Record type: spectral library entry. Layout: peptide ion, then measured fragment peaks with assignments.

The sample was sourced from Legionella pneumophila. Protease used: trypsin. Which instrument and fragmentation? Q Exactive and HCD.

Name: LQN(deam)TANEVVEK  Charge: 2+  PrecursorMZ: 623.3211
picco 101.071: 31 = Q immonium
picco 102.055: 24 = E immonium
picco 110.072: 30
picco 111.608: 32
picco 129.102: 88 = y1-H2O
picco 130.086: 50 = y1-NH3
picco 131.118: 576
picco 136.076: 25
picco 147.113: 151 = y1
picco 155.081: 16 = int. TA-H2O
picco 157.061: 15
picco 173.092: 22 = int. TA
picco 175.119: 17
picco 185.165: 15
picco 186.087: 18 = int. AN
picco 197.128: 31
picco 201.124: 25 = int. EV-CO
picco 208.097: 107
picco 212.527: 37
picco 212.535: 52
picco 212.541: 31
picco 212.546: 32
picco 212.551: 24
picco 214.155: 49 = a2
picco 215.139: 19
picco 216.098: 18 = int. QN(deam)-CO
picco 217.082: 28 = int. N(deam)T
picco 225.123: 310 = b2-NH3
picco 226.082: 25
picco 227.066: 27
picco 229.118: 40 = int. EV
picco 240.134: 26
picco 242.150: 520 = b2
picco 243.134: 15
picco 244.093: 140 = int. QN(deam)
picco 258.145: 108 = y2-H2O
picco 276.155: 134 = y2
picco 302.359: 40
picco 302.370: 26
picco 315.130: 31 = int. ANE
picco 316.150: 17
picco 327.130: 21 = int. QN(deam)T-H2O
picco 328.113: 29
picco 340.151: 32 = b3-NH3
picco 343.161: 58 = int. NEV
picco 345.140: 14 = int. QN(deam)T
picco 353.145: 23
picco 357.177: 91 = b3
picco 375.224: 231 = y3
picco 376.171: 13
picco 381.140: 18
picco 397.171: 18
picco 398.166: 16
picco 399.151: 25
picco 402.162: 25 = int. N(deam)TAN
picco 414.198: 32 = int. ANEV
picco 416.177: 18 = int. QN(deam)TA
picco 439.230: 14
picco 442.229: 17 = int. NEVV
picco 458.224: 15 = b4
picco 474.292: 117 = y4
picco 498.219: 17
picco 513.194: 39
picco 514.179: 20
picco 515.246: 31
picco 531.204: 94
picco 548.766: 36
picco 557.772: 172 = y10-H2O 2+
picco 566.778: 21 = y10 2+
picco 585.251: 27
picco 585.324: 16 = y5-H2O
picco 595.235: 27
picco 597.287: 22
picco 602.277: 18
picco 603.335: 74 = y5
picco 605.802: 41
picco 612.263: 43
picco 613.244: 31
picco 614.313: 18 = p-H2O 2+
picco 630.273: 103
picco 642.236: 62
picco 696.283: 14
picco 700.351: 16 = y6-NH3
picco 711.331: 26
picco 712.312: 23
picco 717.378: 166 = y6
picco 729.342: 43
picco 741.304: 33
picco 788.415: 163 = y7
picco 789.402: 23
picco 840.375: 18
picco 858.382: 24
picco 889.463: 235 = y8
picco 986.482: 79 = y9-H2O
picco 987.465: 49 = y9-NH3
picco 1004.489: 1000 = y9
picco 1097.510: 19
picco 1114.538: 15 = y10-H2O
picco 1115.521: 161 = y10-NH3
picco 1132.549: 52 = y10
ID confidence: 0.99

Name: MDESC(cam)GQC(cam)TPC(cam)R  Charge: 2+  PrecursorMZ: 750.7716
picco 102.056: 38 = E immonium
picco 104.053: 236 = M immonium
picco 105.066: 36
picco 110.072: 104
picco 112.088: 13 = R-NH3 immonium
picco 115.087: 14
picco 125.046: 12
picco 126.055: 12
picco 129.103: 12
picco 131.082: 12
picco 133.043: 43 = C(cam) immonium
picco 138.055: 16
picco 147.077: 15
picco 171.077: 15
picco 174.059: 40
picco 175.119: 173 = y1
picco 181.061: 12
picco 186.088: 14 = int. GQ
picco 199.072: 36 = int. ES-H2O
picco 201.070: 93
picco 202.054: 13
picco 204.087: 14
picco 213.033: 14
picco 214.035: 35
picco 214.048: 66
picco 214.054: 102
picco 214.059: 18
picco 216.098: 11
picco 217.082: 87 = int. ES
picco 219.080: 128 = a2
picco 230.060: 11 = int. SC(cam)-H2O
picco 235.086: 31
picco 245.077: 124 = int. DE
picco 247.075: 537 = b2
picco 247.082: 15
picco 248.070: 84 = int. SC(cam)
picco 284.135: 18
picco 298.140: 14
picco 302.362: 106
picco 314.099: 55 = int. DES-H2O
picco 316.151: 90
picco 322.118: 19
picco 332.109: 89 = int. DES
picco 334.161: 35
picco 335.150: 57 = y2
picco 341.092: 44
picco 346.118: 89 = int. C(cam)GQ
picco 348.123: 43 = a3
picco 358.107: 12 = b3-H2O
picco 358.162: 30
picco 359.102: 55
picco 376.118: 233 = b3
picco 376.172: 16
picco 398.114: 15
picco 407.106: 11
picco 415.177: 42 = y3-NH3
picco 416.123: 17
picco 418.130: 17
picco 432.186: 18
picco 432.203: 1000 = y3
picco 432.221: 13
picco 433.151: 52 = int. SC(cam)GQ
picco 445.140: 42 = b4-H2O
picco 462.166: 13
picco 463.150: 98 = b4
picco 474.132: 13
picco 476.127: 15
picco 480.177: 40
picco 489.224: 18
picco 511.187: 14 = y8-NH3 2+
picco 519.700: 40 = y8 2+
picco 533.251: 361 = y4
picco 544.183: 18
picco 563.217: 16 = y9 2+
picco 584.262: 64
picco 598.831: 33
picco 605.171: 18 = b5-H2O
picco 623.181: 52 = b5
picco 676.254: 11 = y5-NH3
picco 686.367: 49
picco 693.282: 481 = y5
picco 697.230: 32
picco 714.254: 17
picco 790.251: 13 = b7-H2O
picco 804.316: 17 = y6-NH3
picco 808.262: 41 = b7
picco 821.341: 147 = y6
picco 834.335: 15
picco 861.335: 71 = y7-NH3
picco 878.363: 764 = y7
picco 968.293: 12 = b8
picco 998.392: 12
picco 1021.368: 44 = y8-NH3
picco 1038.394: 423 = y8
picco 1107.410: 11 = y9-H2O
picco 1108.401: 19 = y9-NH3
picco 1125.425: 463 = y9
picco 1236.454: 40 = y10-H2O
picco 1254.468: 140 = y10
picco 1369.494: 83 = y11
ID confidence: 0.99

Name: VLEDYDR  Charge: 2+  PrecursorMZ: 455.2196
picco 102.055: 22 = E immonium
picco 110.072: 33
picco 112.087: 18 = R-NH3 immonium
picco 113.071: 14
picco 120.081: 51
picco 129.102: 35
picco 130.086: 14
picco 133.061: 21
picco 136.076: 61 = Y immonium
picco 147.113: 23
picco 155.118: 19
picco 158.092: 32 = y1-NH3
picco 166.086: 25
picco 173.128: 120
picco 175.119: 345 = y1
picco 183.113: 30
picco 185.165: 882 = a2
picco 200.139: 135
picco 201.123: 20
picco 209.103: 27
picco 213.087: 20
picco 213.160: 229 = b2
picco 213.224: 75
picco 213.231: 20
picco 213.236: 24
picco 213.240: 23
picco 213.245: 14
picco 215.139: 69 = int. LE-CO
picco 225.098: 17
picco 228.134: 15
picco 230.113: 93
picco 243.134: 47 = int. LE
picco 245.077: 17 = int. ED
picco 258.145: 28
picco 273.119: 38 = y2-NH3
picco 279.097: 18 = int. DY
picco 290.145: 31 = y2
picco 302.365: 63
picco 389.180: 20
picco 436.182: 36 = y3-NH3
picco 453.209: 368 = y3
picco 551.210: 22 = y4-NH3
picco 568.236: 323 = y4
picco 618.303: 98
picco 643.340: 14
picco 644.344: 29
picco 679.268: 140 = y5-H2O
picco 682.301: 81
picco 697.279: 1000 = y5
picco 707.339: 17
picco 708.343: 48
picco 805.367: 25
picco 810.363: 386 = y6
ID confidence: 0.99

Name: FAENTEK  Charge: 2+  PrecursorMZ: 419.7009
picco 102.056: 20 = E immonium
picco 103.055: 18
picco 110.072: 98
picco 115.087: 35
picco 120.081: 1000 = F immonium
picco 129.103: 41 = y1-H2O
picco 130.087: 19 = y1-NH3
picco 136.076: 11
picco 143.082: 24
picco 147.113: 30 = y1
picco 149.024: 118
picco 156.077: 28
picco 159.077: 18
picco 166.054: 51
picco 171.077: 22
picco 171.150: 21
picco 175.119: 12
picco 176.107: 72
picco 185.093: 11
picco 189.087: 10
picco 191.118: 155 = a2
picco 199.145: 14
picco 201.088: 11 = int. AE
picco 203.103: 26
picco 204.098: 16
picco 207.113: 13
picco 209.104: 23
picco 209.140: 16
picco 214.138: 20
picco 214.147: 23
picco 214.153: 21
picco 214.158: 13
picco 217.082: 12
picco 219.113: 49 = b2
picco 221.114: 34
picco 221.129: 72
picco 249.098: 16
picco 249.124: 15
picco 253.086: 27
picco 258.146: 16 = y2-H2O
picco 267.109: 37
picco 276.156: 18 = y2
picco 302.364: 32
picco 306.112: 13
picco 320.136: 16
picco 320.172: 20
picco 324.124: 12
picco 327.130: 12
picco 332.172: 10
picco 338.147: 30
picco 348.167: 31
picco 368.157: 47
picco 377.203: 23 = y3
picco 378.670: 11
picco 405.181: 13
picco 439.194: 43
picco 443.172: 10
picco 461.182: 30
picco 491.247: 44 = y4
picco 508.216: 18
picco 526.227: 20
picco 572.215: 26
picco 590.226: 25
picco 602.280: 39 = y5-H2O
picco 620.290: 137 = y5
picco 627.274: 25
picco 673.263: 19
picco 691.275: 84
picco 691.327: 174 = y6
ID confidence: 0.99

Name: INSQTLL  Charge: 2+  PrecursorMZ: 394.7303
picco 101.072: 73 = Q immonium
picco 102.056: 33
picco 104.053: 91
picco 110.072: 686
picco 111.081: 30
picco 115.076: 72
picco 120.081: 127
picco 123.081: 47
picco 129.103: 44
picco 130.050: 82
picco 132.102: 1000 = y1
picco 136.076: 35
picco 138.066: 62
picco 147.077: 77
picco 157.134: 30
picco 159.092: 94
picco 166.087: 67
picco 167.093: 35
picco 169.086: 31
picco 169.134: 35
picco 173.129: 42
picco 175.119: 54
picco 187.144: 84
picco 195.088: 505
picco 197.129: 40
picco 199.181: 253
picco 201.124: 70
picco 202.082: 68
picco 208.119: 35
picco 212.103: 65
picco 213.891: 31
picco 213.897: 89
picco 214.119: 59
picco 215.139: 75
picco 216.098: 86
picco 221.104: 38
picco 227.176: 43 = y2-H2O
picco 228.135: 168 = b2
picco 230.114: 59
picco 241.082: 45
picco 241.124: 49
picco 245.186: 87 = y2
picco 249.099: 122
picco 249.638: 60
picco 250.130: 32
picco 251.151: 34
picco 258.145: 80
picco 258.643: 67
picco 263.635: 92
picco 267.109: 176
picco 269.107: 42
picco 280.177: 34
picco 290.162: 230
picco 297.156: 33 = b3-H2O
picco 299.135: 186 = int. SQT-H2O
picco 302.367: 60
picco 308.172: 198
picco 311.172: 33
picco 312.130: 61 = int. NSQ-H2O
picco 315.167: 58 = b3
picco 317.146: 90 = int. SQT
picco 330.142: 70 = int. NSQ
picco 332.193: 38
picco 349.199: 41
picco 350.182: 43
picco 359.183: 39
picco 365.193: 33
picco 367.209: 111
picco 375.236: 58
picco 377.194: 810
picco 380.140: 31
picco 380.193: 158
picco 398.150: 108
picco 398.204: 55
picco 400.199: 61
picco 412.220: 37
picco 413.178: 219
picco 414.163: 35
picco 425.215: 48 = b4-H2O
picco 426.199: 40 = b4-NH3
picco 431.189: 92 = int. NSQT
picco 434.186: 104
picco 443.225: 75 = b4
picco 474.304: 51
picco 481.242: 46
picco 493.278: 31
picco 498.268: 52
picco 499.252: 36
picco 508.253: 95
picco 509.237: 123
picco 510.220: 30
picco 511.234: 40
picco 526.263: 285 = b5-H2O
picco 527.247: 79 = b5-NH3
picco 544.274: 216 = b5
picco 545.219: 33
picco 561.317: 40
picco 563.229: 70
picco 658.369: 86
picco 676.315: 70
ID confidence: 0.95

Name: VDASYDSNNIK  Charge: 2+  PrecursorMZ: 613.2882
picco 101.071: 21
picco 102.055: 32
picco 110.071: 43
picco 129.102: 103 = y1-H2O
picco 130.050: 94
picco 130.086: 55 = y1-NH3
picco 131.082: 43 = int. AS-CO
picco 136.076: 273 = Y immonium
picco 143.118: 55
picco 147.076: 235
picco 147.113: 111 = y1
picco 155.081: 41
picco 159.076: 136 = int. AS
picco 165.055: 89
picco 169.097: 223
picco 171.113: 24
picco 173.092: 21
picco 173.128: 30
picco 175.119: 21
picco 182.081: 136
picco 187.071: 62 = int. DA
picco 187.108: 390 = a2
picco 201.087: 55
picco 201.123: 19
picco 213.804: 90
picco 213.814: 22
picco 215.103: 1000 = b2
picco 216.134: 21
picco 218.113: 172
picco 223.108: 87 = int. SY-CO
picco 225.098: 28
picco 226.155: 21
picco 229.093: 19 = int. NN
picco 240.134: 25
picco 251.102: 36 = int. SY
picco 256.092: 61 = int. DAS-H2O
picco 258.144: 37 = a3
picco 260.197: 46 = y2
picco 268.129: 19 = b3-H2O
picco 274.103: 60 = int. DAS
picco 279.097: 30 = int. YD
picco 286.139: 239 = b3
picco 302.367: 61
picco 304.129: 24
picco 316.125: 41 = int. SNN
picco 327.166: 75
picco 328.150: 38
picco 337.150: 40
picco 355.161: 94 = b4-H2O
picco 357.213: 31 = y3-NH3
picco 366.129: 29 = int. SYD
picco 373.172: 65 = b4
picco 374.239: 81 = y3
picco 397.675: 30
picco 398.176: 35
picco 419.156: 39
picco 427.206: 23 = y7 2+
picco 429.209: 25 = int. SNNI
picco 431.152: 73 = int. DSNN
picco 437.166: 22 = int. DASY
picco 471.256: 19 = y4-NH3
picco 488.283: 62 = y4
picco 499.215: 21
picco 527.210: 19
picco 544.237: 52
picco 558.288: 24 = y5-NH3
picco 575.315: 323 = y5
picco 577.188: 22
picco 594.215: 31
picco 664.219: 19
picco 666.303: 31
picco 673.316: 26 = y6-NH3
picco 681.248: 23
picco 690.341: 483 = y6
picco 707.300: 28
picco 752.284: 29
picco 777.303: 20
picco 782.441: 22
picco 794.342: 78
picco 795.346: 90
picco 835.396: 22 = y7-H2O
picco 836.378: 40 = y7-NH3
picco 853.405: 492 = y7
picco 865.370: 27
picco 890.418: 21
picco 907.426: 40
picco 908.430: 111
picco 922.427: 33 = y8-H2O
picco 923.414: 21 = y8-NH3
picco 940.437: 486 = y8
picco 962.472: 20
picco 979.503: 26
picco 980.397: 19
picco 993.464: 41 = y9-H2O
picco 1007.497: 63
picco 1011.474: 470 = y9
picco 1078.536: 27
picco 1108.489: 27 = y10-H2O
picco 1109.480: 31 = y10-NH3
picco 1126.501: 273 = y10
ID confidence: 0.99